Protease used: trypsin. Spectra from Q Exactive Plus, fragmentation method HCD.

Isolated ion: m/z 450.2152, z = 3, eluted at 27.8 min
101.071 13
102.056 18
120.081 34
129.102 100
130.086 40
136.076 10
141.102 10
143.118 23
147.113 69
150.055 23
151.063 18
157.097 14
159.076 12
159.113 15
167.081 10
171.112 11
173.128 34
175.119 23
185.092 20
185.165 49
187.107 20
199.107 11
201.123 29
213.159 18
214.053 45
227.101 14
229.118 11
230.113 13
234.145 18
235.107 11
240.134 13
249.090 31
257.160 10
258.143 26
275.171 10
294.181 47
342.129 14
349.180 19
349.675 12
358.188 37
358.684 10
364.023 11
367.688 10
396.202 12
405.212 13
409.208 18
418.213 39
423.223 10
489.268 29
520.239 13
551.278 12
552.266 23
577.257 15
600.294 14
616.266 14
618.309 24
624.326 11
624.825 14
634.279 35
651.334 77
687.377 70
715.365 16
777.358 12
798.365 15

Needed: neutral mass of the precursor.
By the relation M = (m/z − 1.00728) × 3, M is 1347.624 Da.

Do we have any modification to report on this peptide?
None.

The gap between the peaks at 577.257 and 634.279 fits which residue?
Observed difference: 57.022. Matching residue: glycine (G). Residue mass: 57.021.

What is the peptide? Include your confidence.
KFDEGGPEDVQK 90%

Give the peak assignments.
Imm-Q = 101.07; Imm-E = 102.06; Imm-F = 120.08; y1-H2O = 129.10; y1-NH3 = 130.09; y1 = 147.11; y2-H2O = 257.16; y2-NH3 = 258.14; y2 = 275.17; internal PED = 342.13; y6-H2O^2 = 349.18; y6-NH3^2 = 349.68; y6^2 = 358.19; y4 = 489.27; b4 = 520.24; b5 = 577.26; y5-H2O = 600.29; b6-H2O = 616.27; y5 = 618.31; b6 = 634.28; y6 = 715.37

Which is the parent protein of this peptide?
C3H1-type domain-containing protein (Mp_1g09040, A0AAF6AN51), residues 678 to 689 (not unique: other genes encoding it, 1).